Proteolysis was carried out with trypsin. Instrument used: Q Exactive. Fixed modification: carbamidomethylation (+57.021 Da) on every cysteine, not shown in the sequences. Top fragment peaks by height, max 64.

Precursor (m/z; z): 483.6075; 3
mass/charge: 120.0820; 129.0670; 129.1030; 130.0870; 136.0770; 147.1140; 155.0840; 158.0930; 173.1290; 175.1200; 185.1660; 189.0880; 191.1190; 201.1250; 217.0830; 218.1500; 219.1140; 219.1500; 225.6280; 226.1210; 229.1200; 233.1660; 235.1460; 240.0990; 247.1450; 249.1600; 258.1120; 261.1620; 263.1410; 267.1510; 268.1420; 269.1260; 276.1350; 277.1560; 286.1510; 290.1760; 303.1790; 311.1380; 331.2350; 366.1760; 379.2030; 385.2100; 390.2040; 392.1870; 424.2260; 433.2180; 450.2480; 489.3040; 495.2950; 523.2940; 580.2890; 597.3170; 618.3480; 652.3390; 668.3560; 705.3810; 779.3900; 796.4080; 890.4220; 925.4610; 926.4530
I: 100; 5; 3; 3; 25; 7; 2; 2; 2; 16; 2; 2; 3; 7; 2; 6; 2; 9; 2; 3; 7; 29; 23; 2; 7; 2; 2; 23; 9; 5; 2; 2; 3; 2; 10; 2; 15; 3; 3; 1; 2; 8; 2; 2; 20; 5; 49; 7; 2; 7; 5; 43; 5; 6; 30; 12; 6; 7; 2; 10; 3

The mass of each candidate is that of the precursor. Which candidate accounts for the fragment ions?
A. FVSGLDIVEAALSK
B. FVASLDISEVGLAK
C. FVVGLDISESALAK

C (FVVGLDISESALAK). A count of matched b and y ions gives 4 for A, 4 for B and 7 for C.

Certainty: 99%
Assignments: 120.0820 -> immonium F | 129.1030 -> y1-H2O | 130.0870 -> y1-NH3 | 147.1140 -> y1 | 201.1250 -> y2-NH3 | 218.1500 -> y2 | 219.1500 -> a2 | 247.1450 -> b2 | 331.2350 -> y3 | 385.2100 -> internal VGLD | 489.3040 -> y5 | 618.3480 -> y6 | 705.3810 -> y7